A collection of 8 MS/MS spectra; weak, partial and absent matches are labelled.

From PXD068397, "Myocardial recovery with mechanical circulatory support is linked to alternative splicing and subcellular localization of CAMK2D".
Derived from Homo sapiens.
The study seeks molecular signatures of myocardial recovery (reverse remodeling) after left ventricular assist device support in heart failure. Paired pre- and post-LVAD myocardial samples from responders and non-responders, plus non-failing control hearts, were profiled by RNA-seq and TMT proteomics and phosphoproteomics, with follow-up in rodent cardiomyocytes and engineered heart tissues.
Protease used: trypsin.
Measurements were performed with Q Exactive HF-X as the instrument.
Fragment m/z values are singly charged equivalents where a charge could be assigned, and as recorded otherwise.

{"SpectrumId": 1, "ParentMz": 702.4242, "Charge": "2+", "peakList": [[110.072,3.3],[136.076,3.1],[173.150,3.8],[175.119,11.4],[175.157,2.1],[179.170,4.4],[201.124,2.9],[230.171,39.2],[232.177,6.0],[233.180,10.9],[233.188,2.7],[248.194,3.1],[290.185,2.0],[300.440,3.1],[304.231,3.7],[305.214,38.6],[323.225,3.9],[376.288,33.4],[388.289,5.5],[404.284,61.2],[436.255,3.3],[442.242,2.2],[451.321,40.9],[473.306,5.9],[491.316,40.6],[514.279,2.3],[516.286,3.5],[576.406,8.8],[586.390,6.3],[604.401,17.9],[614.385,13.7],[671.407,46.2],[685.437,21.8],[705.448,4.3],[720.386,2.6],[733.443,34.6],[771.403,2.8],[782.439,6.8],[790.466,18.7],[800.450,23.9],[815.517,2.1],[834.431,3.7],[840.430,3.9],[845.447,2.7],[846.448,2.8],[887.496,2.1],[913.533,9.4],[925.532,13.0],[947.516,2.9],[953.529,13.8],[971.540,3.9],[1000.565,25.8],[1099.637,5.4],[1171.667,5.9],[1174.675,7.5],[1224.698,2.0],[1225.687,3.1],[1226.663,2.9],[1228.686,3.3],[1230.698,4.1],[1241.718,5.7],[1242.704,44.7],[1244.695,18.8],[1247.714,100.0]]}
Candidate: [TMTpro]-VSIEGYK[TMTpro]
Confidence: confident
Competing matches: n/a
Modified residues: a TMTpro tag on the N-terminus and a TMTpro tag on K7
Termini: one end was not made by the enzyme
Matched peaks: b(1) (404.284), y(3) (671.407), y(1) (451.321), b(2) (491.316), cleaved tag (305.214), b(4) (733.443), a(1) (376.288), y(6) (1000.565), y(4) (800.450), b(5) (790.466), b(3) (604.401), b(6) (953.529), y(2) (614.385), a(6) (925.532), y(5) (913.533), a(3) (576.406), y(4)-H2O (782.439), b(3)-H2O (586.390), b(2)-H2O (473.306), a(4) (705.448), immonium Y (136.076), int. SI (201.124)

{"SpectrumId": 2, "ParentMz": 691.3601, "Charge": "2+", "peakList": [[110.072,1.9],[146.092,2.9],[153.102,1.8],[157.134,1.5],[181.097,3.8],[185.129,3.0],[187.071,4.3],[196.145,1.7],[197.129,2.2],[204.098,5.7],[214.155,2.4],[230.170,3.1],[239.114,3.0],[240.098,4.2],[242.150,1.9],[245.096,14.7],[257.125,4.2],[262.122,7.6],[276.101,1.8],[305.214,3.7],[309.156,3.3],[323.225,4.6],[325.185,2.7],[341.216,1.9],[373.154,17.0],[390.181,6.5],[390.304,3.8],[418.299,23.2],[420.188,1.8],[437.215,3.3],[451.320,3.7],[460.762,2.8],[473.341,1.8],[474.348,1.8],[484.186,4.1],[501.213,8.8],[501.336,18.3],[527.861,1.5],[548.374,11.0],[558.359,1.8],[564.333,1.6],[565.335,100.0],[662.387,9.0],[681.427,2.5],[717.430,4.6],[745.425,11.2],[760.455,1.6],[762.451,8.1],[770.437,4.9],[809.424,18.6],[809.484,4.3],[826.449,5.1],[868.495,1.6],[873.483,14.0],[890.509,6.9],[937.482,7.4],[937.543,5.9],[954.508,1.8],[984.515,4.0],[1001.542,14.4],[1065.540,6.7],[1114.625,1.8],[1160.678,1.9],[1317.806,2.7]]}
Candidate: [TMTpro]-LM[Oxidation]PM[Oxidation]QQIAN
Confidence: leaning
Competing matches: n/a
Matched peaks: b(2) (565.335), b(1) (418.299), b(4) (809.424), b(2)-CH4SO (501.336), int. PM[Oxidation]Q (373.154), int. M[Oxidation]P (245.096), b(6)-CH4SO (1001.542), b(5)-CH4SO (873.483), b(4)-CH4SO (745.425), b(3) (662.387), int. PM[Oxidation]QQ (501.213), b(5) (937.482), b(6) (1065.540), y(2) (204.098), y(2)-NH3 (187.071), int. QQ (257.125), a(1) (390.304), cleaved tag (305.214), int. IA (185.129), int. QI-CO (214.155), int. QI (242.150), int. M[Oxidation]Q (276.101), b(7)-CH4SO (1114.625), int. IA-CO (157.134)

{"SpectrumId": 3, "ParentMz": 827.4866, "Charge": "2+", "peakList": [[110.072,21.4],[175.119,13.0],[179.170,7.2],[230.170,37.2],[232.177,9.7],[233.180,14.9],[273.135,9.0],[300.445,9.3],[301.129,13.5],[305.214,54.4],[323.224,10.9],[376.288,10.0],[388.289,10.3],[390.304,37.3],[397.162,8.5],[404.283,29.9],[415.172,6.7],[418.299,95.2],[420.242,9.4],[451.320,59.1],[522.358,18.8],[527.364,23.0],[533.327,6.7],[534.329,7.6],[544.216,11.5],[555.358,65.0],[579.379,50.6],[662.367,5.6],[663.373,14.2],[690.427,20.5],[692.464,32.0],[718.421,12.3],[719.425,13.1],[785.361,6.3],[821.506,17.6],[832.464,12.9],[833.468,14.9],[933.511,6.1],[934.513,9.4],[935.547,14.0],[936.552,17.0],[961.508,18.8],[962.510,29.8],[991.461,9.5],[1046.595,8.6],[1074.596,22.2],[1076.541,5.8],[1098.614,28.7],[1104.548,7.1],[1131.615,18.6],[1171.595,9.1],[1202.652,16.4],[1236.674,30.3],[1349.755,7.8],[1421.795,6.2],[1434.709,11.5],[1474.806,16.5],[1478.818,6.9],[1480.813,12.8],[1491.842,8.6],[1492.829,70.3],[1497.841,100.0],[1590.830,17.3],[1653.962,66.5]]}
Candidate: [TMTpro]-LHYNELGAK[TMTpro] as its M+1 isotope
Confidence: confident
Competing matches: n/a
Modified residues: a TMTpro tag on the N-terminus and a TMTpro tag on K9
Matched peaks: b(1) (418.299), b(2) (555.358), y(1) (451.320), cleaved tag (305.214), y(3) (579.379), a(1) (390.304), y(4) (692.464), b(5) isotope (962.510), y(7) (1098.614), a(2) (527.364), b(6) (1074.596), immonium H (110.072), a(3) (690.427), b(5) (961.508), y(2) (522.358), b(7) (1131.615), y(5) (821.506), y(6) isotope (936.552), b(8) (1202.652), b(4) isotope (833.468), y(6) (935.547), int. HY (301.129), b(3) isotope (719.425), b(4) (832.464), b(3) (718.421), int. HYNE (544.216), a(5) isotope (934.513), int. HY-CO (273.135), a(6) (1046.595), int. HYN (415.172), a(5) (933.511)

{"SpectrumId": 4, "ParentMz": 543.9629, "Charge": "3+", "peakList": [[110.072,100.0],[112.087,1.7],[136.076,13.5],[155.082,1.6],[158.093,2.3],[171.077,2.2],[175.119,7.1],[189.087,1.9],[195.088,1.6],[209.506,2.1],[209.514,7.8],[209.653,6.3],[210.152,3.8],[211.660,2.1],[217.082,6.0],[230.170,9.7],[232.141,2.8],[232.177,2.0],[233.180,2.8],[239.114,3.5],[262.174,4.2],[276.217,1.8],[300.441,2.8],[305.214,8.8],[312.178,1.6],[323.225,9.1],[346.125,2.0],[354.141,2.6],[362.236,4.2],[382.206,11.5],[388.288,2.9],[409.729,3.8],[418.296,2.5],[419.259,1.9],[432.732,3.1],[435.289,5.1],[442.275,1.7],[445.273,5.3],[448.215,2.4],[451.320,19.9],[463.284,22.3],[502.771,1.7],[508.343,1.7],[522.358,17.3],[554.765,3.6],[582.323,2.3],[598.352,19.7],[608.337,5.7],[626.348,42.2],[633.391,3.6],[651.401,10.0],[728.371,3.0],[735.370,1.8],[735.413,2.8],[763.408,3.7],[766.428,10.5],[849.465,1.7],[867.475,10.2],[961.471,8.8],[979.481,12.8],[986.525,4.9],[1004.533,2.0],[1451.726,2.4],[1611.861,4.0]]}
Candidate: [TMTpro]-GTYHTN[Deamidated]EAK[TMTpro]
Confidence: confident
Competing matches: n/a
Modified residues: a TMTpro tag on the N-terminus, deamidation on N6 and a TMTpro tag on K9
Matched peaks: immonium H (110.072), b(3) (626.348), b(2) (463.284), y(1) (451.320), a(3) (598.352), y(2) (522.358), immonium Y (136.076), b(6) (979.481), b(4)++ (382.206), y(4) (766.428), y(5) (867.475), y(3) (651.401), cleaved tag (305.214), b(6)-H2O (961.471), int. TN[Deamidated] (217.082), b(3)-H2O (608.337), b(2)-H2O (445.273), a(2) (435.289), y(6)-H2O (986.525), b(1) (362.236), b(4) (763.408), y(3)-H2O (633.391), b(7)++ (554.765), int. HT (239.114), b(5)++ (432.732), a(4) (735.413), int. HTN[Deamidated] (354.141), int. TN[Deamidated]E (346.125), y(6) (1004.533), int. TN[Deamidated]-CO (189.087), y(6)++ (502.771), y(5)-H2O (849.465)

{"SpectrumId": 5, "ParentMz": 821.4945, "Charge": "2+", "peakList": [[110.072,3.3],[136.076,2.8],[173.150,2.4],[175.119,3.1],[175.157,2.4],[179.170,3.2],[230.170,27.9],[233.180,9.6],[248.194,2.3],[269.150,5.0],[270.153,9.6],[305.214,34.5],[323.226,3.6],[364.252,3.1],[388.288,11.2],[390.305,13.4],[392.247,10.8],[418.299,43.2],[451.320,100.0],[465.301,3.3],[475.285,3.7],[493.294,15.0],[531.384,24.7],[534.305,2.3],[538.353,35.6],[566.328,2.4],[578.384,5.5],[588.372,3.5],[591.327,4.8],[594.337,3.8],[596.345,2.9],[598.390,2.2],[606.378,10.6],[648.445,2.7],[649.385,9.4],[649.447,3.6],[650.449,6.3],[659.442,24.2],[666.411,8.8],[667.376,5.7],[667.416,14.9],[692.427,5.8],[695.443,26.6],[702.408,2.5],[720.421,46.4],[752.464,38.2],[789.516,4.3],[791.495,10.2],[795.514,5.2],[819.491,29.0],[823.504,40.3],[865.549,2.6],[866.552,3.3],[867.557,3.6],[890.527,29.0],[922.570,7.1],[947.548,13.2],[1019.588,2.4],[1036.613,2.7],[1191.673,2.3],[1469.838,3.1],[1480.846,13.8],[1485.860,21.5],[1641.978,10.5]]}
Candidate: [TMTpro]-STLNVAGPFK[TMTpro]
Confidence: confident
Competing matches: n/a
Modified residues: a TMTpro tag on the N-terminus and a TMTpro tag on K10
Termini: one end was not made by the enzyme
Matched peaks: y(1) (451.320), b(4) (720.421), y(5) (823.504), y(4) (752.464), cleaved tag (305.214), b(5) (819.491), b(6) (890.527), y(3) (695.443), b(2) (493.294), b(7) (947.548), b(1) (392.247), b(3) (606.378), prec (1641.978), a(5) (791.495), y(6) (922.570), a(4) (692.427), a(3) (578.384), b(2)-H2O (475.285), b(3)-H2O (588.372), a(2) (465.301), a(1) (364.252), y(7) (1036.613), b(4)-H2O (702.408), y(7)-NH3 (1019.588), b(9) (1191.673), y(2) (598.390)

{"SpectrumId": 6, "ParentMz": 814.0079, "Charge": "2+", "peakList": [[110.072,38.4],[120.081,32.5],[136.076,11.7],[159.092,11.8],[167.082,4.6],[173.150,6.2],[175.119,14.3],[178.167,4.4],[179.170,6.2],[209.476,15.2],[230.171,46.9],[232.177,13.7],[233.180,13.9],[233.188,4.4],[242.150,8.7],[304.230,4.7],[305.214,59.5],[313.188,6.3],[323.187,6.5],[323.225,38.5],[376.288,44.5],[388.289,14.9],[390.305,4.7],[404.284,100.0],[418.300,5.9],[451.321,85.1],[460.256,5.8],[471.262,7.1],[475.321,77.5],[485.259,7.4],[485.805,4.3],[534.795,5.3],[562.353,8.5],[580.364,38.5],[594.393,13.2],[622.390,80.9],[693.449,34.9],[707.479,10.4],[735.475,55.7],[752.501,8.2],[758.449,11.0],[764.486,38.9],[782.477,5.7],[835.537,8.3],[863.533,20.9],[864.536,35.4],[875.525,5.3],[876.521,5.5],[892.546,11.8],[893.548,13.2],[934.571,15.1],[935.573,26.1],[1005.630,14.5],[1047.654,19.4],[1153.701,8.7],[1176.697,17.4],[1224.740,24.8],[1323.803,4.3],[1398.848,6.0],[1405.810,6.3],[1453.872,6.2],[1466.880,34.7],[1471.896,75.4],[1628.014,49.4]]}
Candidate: [TMTpro]-VAFLQALEK[TMTpro]
Confidence: confident
Competing matches: n/a
Modified residues: a TMTpro tag on the N-terminus and a TMTpro tag on K9
Termini: one end was not made by the enzyme
Matched peaks: b(1) (404.284), y(1) (451.321), b(3) (622.390), b(2) (475.321), cleaved tag (305.214), b(4) (735.475), a(1) (376.288), y(4) (764.486), y(2) (580.364), y(3) (693.449), immonium F (120.081), b(5) (863.533), b(7) (1047.654), b(8) (1176.697), b(6) (934.571), y(6) (1005.630), a(3) (594.393), y(5) isotope (893.548), y(5) (892.546), a(4) (707.479), int. LQ (242.150), y(2)-H2O (562.353), a(5) (835.537), int. LQA (313.188), int. AFLQ (460.256), y(5)-NH3 isotope (876.521), y(5)-NH3 (875.525)

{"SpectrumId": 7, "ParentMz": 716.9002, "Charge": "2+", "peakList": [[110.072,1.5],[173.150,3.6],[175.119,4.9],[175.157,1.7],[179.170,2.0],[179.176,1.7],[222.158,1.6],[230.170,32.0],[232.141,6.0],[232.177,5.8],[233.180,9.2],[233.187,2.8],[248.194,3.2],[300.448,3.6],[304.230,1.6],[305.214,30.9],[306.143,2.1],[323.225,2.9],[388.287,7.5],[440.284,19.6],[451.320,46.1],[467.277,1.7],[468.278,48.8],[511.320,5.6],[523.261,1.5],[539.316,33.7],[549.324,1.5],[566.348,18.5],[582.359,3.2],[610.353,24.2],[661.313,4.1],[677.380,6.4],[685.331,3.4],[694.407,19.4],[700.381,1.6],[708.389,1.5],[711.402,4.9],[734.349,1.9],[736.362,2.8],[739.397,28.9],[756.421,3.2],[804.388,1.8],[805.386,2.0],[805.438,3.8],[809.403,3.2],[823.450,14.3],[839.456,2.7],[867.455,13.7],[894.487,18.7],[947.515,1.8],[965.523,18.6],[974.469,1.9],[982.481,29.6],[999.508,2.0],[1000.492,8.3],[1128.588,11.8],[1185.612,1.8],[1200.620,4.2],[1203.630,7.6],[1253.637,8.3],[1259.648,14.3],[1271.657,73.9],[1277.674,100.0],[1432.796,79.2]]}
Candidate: [TMTpro]-YAAEQDK[TMTpro]
Confidence: confident
Competing matches: n/a
Modified residues: a TMTpro tag on the N-terminus and a TMTpro tag on K7
Termini: one end was not made by the enzyme
Matched peaks: prec (1432.796), b(1) (468.278), y(1) (451.320), b(2) (539.316), cleaved tag (305.214), b(6) (982.481), b(4) (739.397), b(3) (610.353), a(1) (440.284), y(3) (694.407), y(5) (894.487), y(6) (965.523), y(2) (566.348), y(4) (823.450), b(5) (867.455), y(3)-NH3 (677.380), a(2) (511.320), a(4) (711.402), y(4)-H2O (805.438), a(3) (582.359), a(5) (839.456), y(6)-H2O (947.515), prec-NH3++ (708.389), y(2)-NH3 (549.324)

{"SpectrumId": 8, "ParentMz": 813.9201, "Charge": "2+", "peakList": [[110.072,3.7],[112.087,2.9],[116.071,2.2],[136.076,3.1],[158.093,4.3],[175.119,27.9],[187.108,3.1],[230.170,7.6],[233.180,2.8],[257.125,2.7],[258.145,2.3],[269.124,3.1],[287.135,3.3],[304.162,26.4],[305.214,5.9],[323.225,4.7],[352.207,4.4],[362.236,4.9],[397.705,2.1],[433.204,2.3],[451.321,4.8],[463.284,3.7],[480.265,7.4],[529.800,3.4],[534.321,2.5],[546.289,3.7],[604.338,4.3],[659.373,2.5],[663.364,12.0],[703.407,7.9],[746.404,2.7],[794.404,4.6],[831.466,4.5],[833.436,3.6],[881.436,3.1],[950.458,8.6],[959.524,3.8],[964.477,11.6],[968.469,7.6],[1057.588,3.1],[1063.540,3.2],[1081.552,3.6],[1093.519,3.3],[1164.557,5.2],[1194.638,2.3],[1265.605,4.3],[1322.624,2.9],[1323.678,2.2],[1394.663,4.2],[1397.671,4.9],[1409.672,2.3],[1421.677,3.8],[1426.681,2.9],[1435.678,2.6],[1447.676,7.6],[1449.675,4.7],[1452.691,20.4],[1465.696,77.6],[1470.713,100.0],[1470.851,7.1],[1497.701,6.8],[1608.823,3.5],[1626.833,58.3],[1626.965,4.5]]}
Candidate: [TMTpro]-GTAEMSSILEER
Confidence: confident
Competing matches: n/a
Modified residues: a TMTpro tag on the N-terminus
Termini: one end was not made by the enzyme
Matched peaks: prec (1626.833), y(1) (175.119), y(2) (304.162), b(4) (663.364), y(8) (964.477), b(7)-H2O (950.458), b(7) (968.469), cleaved tag (305.214), y(10) (1164.557), b(1) (362.236), b(5) (794.404), y(1)-NH3 (158.093), y(11) (1265.605), y(4) (546.289), b(2) (463.284), y(7) (833.436), b(8) (1081.552), y(2)-NH3 (287.135), y(9) (1093.519), b(8)-H2O (1063.540), b(6) (881.436), immonium R-NH3 (112.087), y(6) (746.404), b(3) (534.321), y(5) (659.373), y(3) (433.204), b(9) (1194.638), b(10) (1323.678)